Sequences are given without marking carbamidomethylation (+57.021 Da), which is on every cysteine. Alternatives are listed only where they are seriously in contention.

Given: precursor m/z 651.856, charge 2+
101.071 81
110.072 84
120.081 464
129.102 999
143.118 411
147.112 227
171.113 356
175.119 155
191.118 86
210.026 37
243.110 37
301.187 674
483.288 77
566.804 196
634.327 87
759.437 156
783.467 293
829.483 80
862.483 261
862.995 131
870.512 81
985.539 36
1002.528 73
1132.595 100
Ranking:
1) AVFDSPTGKVPGK - almost certain, 99%
Matched intensity: 75% | Protein: Ribonuclease P protein component (rnpA, P0A167) | Taxon: Pseudomonas putida
Fragment matches:
F immonium 120.081
y1-H2O 129.102
a2 143.118
y1 147.112
b2 171.113
y3 301.187
y11²⁺ 566.804
y8 783.467
y9 870.512
y10 985.539
b10 1002.528
y11 1132.595

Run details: Sample from Pseudomonas putida KT2440. Sample details: strain: PaW85 (KT2440 isogenic); material: whole cells; genotype: rluA deletion; medium: M9 glucose + casamino acids; time: mid-log phase. Cleavage enzyme: trypsin. What were the spectra measured on? LTQ Orbitrap XL.